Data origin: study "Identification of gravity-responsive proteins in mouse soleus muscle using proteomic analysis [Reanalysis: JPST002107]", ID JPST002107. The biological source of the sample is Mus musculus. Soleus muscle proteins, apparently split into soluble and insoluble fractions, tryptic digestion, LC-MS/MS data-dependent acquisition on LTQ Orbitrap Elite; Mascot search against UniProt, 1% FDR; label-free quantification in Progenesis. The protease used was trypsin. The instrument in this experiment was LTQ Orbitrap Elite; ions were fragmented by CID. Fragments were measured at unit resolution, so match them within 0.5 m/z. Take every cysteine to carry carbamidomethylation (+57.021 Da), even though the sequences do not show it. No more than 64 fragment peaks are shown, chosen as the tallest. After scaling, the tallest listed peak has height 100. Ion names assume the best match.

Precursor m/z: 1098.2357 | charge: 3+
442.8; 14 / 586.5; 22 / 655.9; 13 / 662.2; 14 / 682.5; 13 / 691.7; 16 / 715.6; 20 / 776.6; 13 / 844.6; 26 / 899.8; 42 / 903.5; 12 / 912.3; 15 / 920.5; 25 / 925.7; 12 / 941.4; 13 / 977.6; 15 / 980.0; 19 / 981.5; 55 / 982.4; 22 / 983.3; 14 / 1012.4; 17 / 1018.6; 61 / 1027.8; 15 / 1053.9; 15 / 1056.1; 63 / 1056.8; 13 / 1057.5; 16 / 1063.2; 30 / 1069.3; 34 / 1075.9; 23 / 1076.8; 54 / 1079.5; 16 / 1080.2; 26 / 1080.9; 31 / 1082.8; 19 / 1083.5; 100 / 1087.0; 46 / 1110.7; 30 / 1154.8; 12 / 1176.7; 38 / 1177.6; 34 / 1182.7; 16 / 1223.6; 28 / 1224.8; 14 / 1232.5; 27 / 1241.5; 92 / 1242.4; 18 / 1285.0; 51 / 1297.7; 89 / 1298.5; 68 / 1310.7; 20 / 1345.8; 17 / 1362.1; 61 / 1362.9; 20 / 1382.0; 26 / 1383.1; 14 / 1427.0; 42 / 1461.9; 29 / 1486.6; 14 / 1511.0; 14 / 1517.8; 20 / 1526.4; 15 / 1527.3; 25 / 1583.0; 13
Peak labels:
ion	m/z
y5	586.5
y11++	655.9
y12++	691.7
y6	715.6
y7	844.6
b24+++	903.5
y16++	920.5
y8	981.5
y8 M+1	982.4
y19++	1056.1
y9	1110.7
y21++	1176.7
b10	1182.7
y10	1223.6
y10 M+1	1224.8
y22++	1241.5
y23++	1297.7
y11	1310.7
y24++	1362.1
y12	1382.0
y12 M+1	1383.1
y26++	1461.9
y13	1511.0
y27++	1526.4
y28++ or b14	1583.0
Peptide: QLEAEKLELQSALEEAEASLEHEEGKILR
Probability: 0.99
Modifications: none; Formula: C141H234N38O52; Mass error: +0.6 ppm; Bond coverage: 17 of 28; Observed mass: 3291.685 Da